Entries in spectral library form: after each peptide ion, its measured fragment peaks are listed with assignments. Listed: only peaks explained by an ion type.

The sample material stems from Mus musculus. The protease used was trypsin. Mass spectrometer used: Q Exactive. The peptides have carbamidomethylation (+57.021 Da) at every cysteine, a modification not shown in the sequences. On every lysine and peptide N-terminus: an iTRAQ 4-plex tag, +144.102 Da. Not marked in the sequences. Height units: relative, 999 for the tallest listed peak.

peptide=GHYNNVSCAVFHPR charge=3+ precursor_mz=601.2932
110.071	775	imm. H
136.076	424	imm. Y
145.108	363	cleaved tag
175.119	551	y1
255.145	248	y2-NH3
272.171	623	y2
308.651	692	b4++
339.189	371	b2
357.159	238	b5-NH3++
365.673	999	b5++
409.229	281	y3
415.207	260	b6++
474.258	140	a3
502.253	191	b3
616.296	302	b4
655.368	333	y5
726.402	459	y6
730.339	567	b5
886.435	466	y7
973.467	890	y8
Confidence: near certain

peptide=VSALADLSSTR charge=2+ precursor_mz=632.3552
145.109	879	cleaved tag
158.092	176	y1-NH3
175.119	869	y1
216.182	246	a1
244.178	277	b1
402.247	419	b3
563.315	849	y5
701.396	244	b6
749.379	324	y7
862.464	225	y8
933.499	208	y9
1020.533	999	y10
Confidence: near certain

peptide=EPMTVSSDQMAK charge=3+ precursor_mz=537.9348
145.108	546	cleaved tag
244.092	95	int DQ
246.156	167	a1
274.152	344	b1
291.215	999	y1
362.252	793	y2
371.203	102	b2
493.293	434	y3
502.244	213	b3
585.282	520	b4-H2O
603.291	275	b4
604.327	235	y4-NH3
684.347	154	b5-H2O
702.359	149	b5
771.383	95	b6-H2O
Confidence: near certain

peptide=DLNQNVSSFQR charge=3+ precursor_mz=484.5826
120.081	580	imm. F
145.108	541	cleaved tag
158.092	220	y1-NH3
175.119	999	y1
260.136	442	b1
373.221	206	b2
487.263	218	b3
537.279	201	y4
615.321	240	b4
624.310	549	y5
729.365	187	b5
Confidence: near certain